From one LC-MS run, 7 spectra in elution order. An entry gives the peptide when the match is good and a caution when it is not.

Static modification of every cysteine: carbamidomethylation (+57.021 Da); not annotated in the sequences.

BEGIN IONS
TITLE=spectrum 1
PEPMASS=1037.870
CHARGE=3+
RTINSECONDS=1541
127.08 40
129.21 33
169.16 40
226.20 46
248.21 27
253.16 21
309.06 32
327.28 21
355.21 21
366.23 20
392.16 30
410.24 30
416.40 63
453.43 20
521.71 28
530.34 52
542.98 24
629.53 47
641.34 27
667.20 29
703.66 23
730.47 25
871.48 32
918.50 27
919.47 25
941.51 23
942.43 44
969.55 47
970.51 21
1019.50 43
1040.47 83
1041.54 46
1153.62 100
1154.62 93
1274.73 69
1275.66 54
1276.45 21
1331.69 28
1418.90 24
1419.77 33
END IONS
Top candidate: no confident match
Neutral mass: 3110.588 Da

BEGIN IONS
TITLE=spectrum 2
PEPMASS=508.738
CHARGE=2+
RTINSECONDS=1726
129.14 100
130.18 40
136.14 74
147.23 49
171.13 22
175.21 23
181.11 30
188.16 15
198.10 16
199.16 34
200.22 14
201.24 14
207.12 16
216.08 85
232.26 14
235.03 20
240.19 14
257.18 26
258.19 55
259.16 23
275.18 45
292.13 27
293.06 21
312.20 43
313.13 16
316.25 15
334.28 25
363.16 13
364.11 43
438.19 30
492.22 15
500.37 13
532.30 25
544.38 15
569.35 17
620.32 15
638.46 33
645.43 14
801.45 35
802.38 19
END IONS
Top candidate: TNYEAYQK [0.90]
Mods: none
Chemical formula: C45H65N11O16
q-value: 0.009
Neutral mass: 1015.461 Da
Peak labels: 129.14 is y1-H2O, 216.08 is b2, 136.14 is imm(Y), 147.23 is y1, 275.18 is y2, 801.45 is y6, 199.16 is b2-NH3, 638.46 is y5, 438.19 is y3, 257.18 is y2-H2O, 802.38 is y6+i, 198.10 is b2-H2O, 492.22 is y4-NH3, 188.16 is a2, 620.32 is y5-H2O

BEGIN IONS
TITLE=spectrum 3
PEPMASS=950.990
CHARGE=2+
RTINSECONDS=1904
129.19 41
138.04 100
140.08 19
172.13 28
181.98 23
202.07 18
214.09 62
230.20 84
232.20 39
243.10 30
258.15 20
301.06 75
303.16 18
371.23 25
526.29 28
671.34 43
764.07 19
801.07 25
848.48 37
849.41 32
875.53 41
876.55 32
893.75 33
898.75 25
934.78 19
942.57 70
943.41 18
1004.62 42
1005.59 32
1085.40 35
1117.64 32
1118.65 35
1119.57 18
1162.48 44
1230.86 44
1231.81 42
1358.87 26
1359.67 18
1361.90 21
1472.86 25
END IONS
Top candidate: DNAQNQLLESERVKEK [0.99]
Mods: none
Chemical formula: C78H133N25O30
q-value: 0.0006
Protein match: Gliding motility protein GldO (BB050_00766, A0A1G5KDD9)
Neutral mass: 1899.965 Da
Peak labels: 230.20 is b2, 301.06 is b3, 1230.86 is y10, 671.34 is b6, 1231.81 is y10+i, 1004.62 is y8, 875.53 is y7, 129.19 is y1-H2O, 893.75 is y15²⁺, 1117.64 is y9, 1005.59 is y8+i, 526.29 is b5-NH3, 1358.87 is y11, 801.07 is y13²⁺, 1472.86 is y12, 258.15 is y2-H2O, 202.07 is a2, 1359.67 is y11+i

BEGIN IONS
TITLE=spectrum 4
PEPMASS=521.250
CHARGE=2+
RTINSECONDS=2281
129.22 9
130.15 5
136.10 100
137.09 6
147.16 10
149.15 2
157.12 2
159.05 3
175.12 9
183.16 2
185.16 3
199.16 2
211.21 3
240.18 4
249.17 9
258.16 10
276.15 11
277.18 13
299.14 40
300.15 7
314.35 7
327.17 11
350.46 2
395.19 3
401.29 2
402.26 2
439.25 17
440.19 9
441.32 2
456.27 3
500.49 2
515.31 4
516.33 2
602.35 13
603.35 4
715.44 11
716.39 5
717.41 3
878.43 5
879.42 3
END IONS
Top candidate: YYIYYEK [0.99]
Mods: none
Chemical formula: C53H68N8O14
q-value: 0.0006
Neutral mass: 1040.485 Da
Peak labels: 299.14 is a2, 439.25 is y3, 602.35 is y4, 715.44 is y5, 327.17 is b2, 276.15 is y2, 147.16 is y1, 258.16 is y2-H2O, 129.22 is y1-H2O, 716.39 is y5+i, 878.43 is y6, 603.35 is b4, 879.42 is y6+i

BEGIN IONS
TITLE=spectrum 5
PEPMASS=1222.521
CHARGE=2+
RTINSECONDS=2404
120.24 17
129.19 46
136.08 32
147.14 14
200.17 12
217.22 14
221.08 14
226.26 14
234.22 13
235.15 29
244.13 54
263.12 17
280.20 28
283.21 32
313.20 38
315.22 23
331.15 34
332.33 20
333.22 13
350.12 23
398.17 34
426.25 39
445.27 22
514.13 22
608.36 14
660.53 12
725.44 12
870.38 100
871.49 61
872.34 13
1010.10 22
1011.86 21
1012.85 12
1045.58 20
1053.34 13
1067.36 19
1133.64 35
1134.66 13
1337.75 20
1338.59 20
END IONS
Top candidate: no peptide assigned
Neutral mass: 2443.027 Da

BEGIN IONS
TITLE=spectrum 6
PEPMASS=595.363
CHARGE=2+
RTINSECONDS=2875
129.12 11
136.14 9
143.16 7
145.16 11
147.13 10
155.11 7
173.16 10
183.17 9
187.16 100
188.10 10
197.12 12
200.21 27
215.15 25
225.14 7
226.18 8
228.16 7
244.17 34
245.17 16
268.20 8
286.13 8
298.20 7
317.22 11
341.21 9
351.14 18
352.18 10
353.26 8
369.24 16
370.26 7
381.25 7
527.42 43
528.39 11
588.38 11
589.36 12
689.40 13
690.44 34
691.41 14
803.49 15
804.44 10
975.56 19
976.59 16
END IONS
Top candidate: TITAIYPLGLK [0.99]
Mods: none
Chemical formula: C57H96N12O15
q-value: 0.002
Neutral mass: 1188.711 Da
Peak labels: 187.16 is a2, 527.42 is y5, 690.44 is y6, 215.15 is b2, 975.56 is y9, 369.24 is b4-H2O, 803.49 is y7, 691.41 is y6+i, 197.12 is b2-H2O, 528.39 is y5+i, 317.22 is y3, 129.12 is y1-H2O, 147.13 is y1, 804.44 is y7+i, 136.14 is imm(Y), 298.20 is b3-H2O

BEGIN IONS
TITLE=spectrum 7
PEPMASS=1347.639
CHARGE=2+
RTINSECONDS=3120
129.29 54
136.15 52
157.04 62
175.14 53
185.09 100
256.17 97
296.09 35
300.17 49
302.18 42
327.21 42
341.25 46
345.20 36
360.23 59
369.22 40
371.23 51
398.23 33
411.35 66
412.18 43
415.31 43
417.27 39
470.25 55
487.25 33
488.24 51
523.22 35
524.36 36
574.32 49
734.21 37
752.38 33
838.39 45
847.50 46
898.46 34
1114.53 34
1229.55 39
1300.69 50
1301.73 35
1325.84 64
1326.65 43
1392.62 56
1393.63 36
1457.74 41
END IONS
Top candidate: not identified
Neutral mass: 2693.263 Da

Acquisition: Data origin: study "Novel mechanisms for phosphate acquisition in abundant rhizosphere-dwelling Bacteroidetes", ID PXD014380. Source organism: Flavobacterium sp. 316. Cultures in Minimal A medium (glucose) with 1.4 mM or 50 µM KH2PO4, harvested mid-exponential (~18 h); tryptic peptides, nanoLC reversed phase C18 (PepMap), Orbitrap Fusion, HCD with ion trap MS2, label-free quantification (MaxQuant). Sample details: strain: DSM2064 (UW101); treatment: phosphate deplete; dose: 50 µM KH2PO4; medium: Minimal A medium with glucose. Enzyme used for proteolysis: trypsin. Measured on Orbitrap Fusion ETD. The fragment scans are low resolution (about ±0.5 m/z).